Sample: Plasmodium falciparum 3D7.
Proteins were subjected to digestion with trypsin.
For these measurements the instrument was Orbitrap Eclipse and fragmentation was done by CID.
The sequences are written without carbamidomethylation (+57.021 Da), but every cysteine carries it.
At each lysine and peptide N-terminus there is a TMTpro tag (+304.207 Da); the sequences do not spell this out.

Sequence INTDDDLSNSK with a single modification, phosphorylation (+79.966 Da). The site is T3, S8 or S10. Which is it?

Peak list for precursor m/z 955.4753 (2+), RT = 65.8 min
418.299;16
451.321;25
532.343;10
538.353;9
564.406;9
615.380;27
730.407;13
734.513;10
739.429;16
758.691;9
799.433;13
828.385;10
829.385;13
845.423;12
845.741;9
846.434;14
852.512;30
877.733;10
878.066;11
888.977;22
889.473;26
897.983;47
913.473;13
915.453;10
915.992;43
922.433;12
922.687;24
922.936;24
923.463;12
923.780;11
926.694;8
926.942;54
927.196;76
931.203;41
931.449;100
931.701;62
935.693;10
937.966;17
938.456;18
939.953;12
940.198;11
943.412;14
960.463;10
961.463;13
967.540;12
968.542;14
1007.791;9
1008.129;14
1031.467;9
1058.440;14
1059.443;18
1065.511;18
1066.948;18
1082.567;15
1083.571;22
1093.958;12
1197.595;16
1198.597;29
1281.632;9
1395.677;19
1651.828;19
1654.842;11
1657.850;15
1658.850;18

With the modification at T3, the peptide reads INT[+79.9663]DDDLSNSK. With the modification on T3 there is a fit to y4 at 739.429, y5 at 852.512 and y8 at 1197.595; with it on S8 there is not. With the modification on T3 there is a fit to y4 at 739.429, y5 at 852.512 and y8 at 1197.595; with it on S10 there is not.

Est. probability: 0.99
Labelled peaks:
451.321	y1
538.353	y2
739.429	y4
852.512	y5
967.540	y6
1082.567	y7
1197.595	y8
418.299	b1
532.343	b2
828.385	b4
943.412	b5
1058.440	b6
615.380	b3-H3PO4
730.407	b4-H3PO4
960.463	b6-H3PO4
968.542	y6 isotope
1059.443	b6 isotope